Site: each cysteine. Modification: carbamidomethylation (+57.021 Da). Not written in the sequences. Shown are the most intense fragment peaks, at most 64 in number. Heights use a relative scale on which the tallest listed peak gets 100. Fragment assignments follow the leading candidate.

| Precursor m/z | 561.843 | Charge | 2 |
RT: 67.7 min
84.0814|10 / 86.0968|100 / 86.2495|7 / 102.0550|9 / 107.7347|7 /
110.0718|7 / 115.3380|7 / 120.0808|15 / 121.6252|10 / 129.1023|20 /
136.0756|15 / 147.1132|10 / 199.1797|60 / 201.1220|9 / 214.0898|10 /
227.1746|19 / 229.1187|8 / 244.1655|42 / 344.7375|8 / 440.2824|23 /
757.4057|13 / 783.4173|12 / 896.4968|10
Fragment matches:
147.1132 y1+
244.1655 y2+
440.2824 y4+
783.4173 y7+
896.4968 y8+
227.1746 b2+
129.1023 y1-H2O+
199.1797 a2+
201.1220 ID-CO internal
229.1187 ID internal
84.0814 immonium K-NH3
86.0968 immonium L/I
First choice: LIIDLDPVPK (99%)
Molecular formula: C53H91N11O15; Intensity explained: 75%; Backbone bonds with an ion: 5 of 9; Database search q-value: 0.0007

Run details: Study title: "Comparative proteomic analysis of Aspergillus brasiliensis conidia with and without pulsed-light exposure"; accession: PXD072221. Sample source (organism): Aspergillus brasiliensis CBS 101740. Sample conditions: strain: CBS 101740; material: conidia; treatment: untreated control; dose: 0 J/cm2. Proteins were cut into peptides with trypsin. Mass spectrometer used: Q Exactive HF.